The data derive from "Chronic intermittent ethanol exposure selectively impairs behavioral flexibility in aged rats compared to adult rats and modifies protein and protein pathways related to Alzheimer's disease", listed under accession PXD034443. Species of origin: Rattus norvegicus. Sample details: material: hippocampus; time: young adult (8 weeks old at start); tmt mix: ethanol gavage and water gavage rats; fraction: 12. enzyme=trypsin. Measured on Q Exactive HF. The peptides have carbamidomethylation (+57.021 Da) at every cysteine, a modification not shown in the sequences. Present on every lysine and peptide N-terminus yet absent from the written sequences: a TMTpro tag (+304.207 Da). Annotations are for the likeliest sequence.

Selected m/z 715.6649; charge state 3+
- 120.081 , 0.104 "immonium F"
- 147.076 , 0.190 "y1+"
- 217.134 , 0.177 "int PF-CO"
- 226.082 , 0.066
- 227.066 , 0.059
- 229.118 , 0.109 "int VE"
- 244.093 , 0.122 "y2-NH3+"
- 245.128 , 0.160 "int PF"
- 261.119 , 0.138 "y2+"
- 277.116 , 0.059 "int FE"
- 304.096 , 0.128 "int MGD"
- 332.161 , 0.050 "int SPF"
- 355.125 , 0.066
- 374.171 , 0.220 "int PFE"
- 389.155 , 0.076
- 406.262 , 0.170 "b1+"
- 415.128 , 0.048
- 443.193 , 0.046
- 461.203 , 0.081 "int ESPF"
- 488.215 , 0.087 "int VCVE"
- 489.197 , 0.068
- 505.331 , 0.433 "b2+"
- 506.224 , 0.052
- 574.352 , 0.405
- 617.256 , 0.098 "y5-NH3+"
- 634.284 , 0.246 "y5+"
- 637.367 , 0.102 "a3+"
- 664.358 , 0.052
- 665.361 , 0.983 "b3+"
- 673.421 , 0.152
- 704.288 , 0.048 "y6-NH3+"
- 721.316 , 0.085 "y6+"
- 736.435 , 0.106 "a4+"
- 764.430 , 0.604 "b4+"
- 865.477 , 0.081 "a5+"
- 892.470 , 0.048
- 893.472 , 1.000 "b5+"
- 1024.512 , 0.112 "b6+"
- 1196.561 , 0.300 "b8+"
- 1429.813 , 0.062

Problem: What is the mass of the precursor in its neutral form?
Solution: Multiplying (m/z − 1.00728) by 3 gives a neutral mass of 2143.973 Da.

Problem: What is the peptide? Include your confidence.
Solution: TVCVEMGDVESPFENQ
Assignment confidence: 99%
Not ruled out: none close

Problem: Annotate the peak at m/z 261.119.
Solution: Identity of m/z 261.119: y2+ - the last 2 residues (NQ), charge 1+.

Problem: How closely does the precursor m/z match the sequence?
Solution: Expected m/z 715.6648; deviation +0.1 ppm.